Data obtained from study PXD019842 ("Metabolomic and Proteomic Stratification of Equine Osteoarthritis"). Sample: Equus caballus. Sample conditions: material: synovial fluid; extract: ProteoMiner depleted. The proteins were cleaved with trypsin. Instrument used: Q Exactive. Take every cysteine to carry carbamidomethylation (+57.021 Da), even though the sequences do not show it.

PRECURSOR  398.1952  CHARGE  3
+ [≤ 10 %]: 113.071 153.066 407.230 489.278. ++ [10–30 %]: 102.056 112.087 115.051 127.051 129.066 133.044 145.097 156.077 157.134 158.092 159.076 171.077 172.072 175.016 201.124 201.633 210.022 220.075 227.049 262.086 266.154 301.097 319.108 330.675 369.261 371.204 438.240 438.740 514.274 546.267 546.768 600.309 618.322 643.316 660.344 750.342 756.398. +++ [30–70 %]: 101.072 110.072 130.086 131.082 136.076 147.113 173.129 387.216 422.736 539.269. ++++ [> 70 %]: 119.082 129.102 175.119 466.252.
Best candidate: TCSAIEEARR
Certainty: confident, 99%
Close rivals: none
PTMs: only the fixed ones
Formula: C46H81N17O18S
Monoisotopic mass: 1191.5666 Da
Precursor error: -2.4 ppm
Share of listed intensity explained: 37%
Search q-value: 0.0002
Source protein: Matrilin-3 (MATN3, A0A9L0SUF5)
Residues: 432-441
Species: Equus caballus
Measured neutral mass: 1191.564 Da
Residues the ladder does not order: A8-R9
Assignments: y1 +R = 175.12 | y3++ +AR = 201.63 | y4++ +E = 266.15 | y5 +E = 660.34 | y5++ = 330.68 | y6++ +I = 387.22 | y7++ +A = 422.74 | y8++ +S = 466.25 | y9++ +C = 546.27 | b2 +TC = 262.09 | y1-NH3 = 158.09 | y4-NH3 = 514.27 | y5-NH3 = 643.32 | y6-NH3 = 756.40 | internal CSA-H2O = 301.10 | internal CSA = 319.11 | immonium E = 102.06 | immonium R-NH3 = 112.09 | immonium C(cam) = 133.04 | y9++ iso1 = 546.77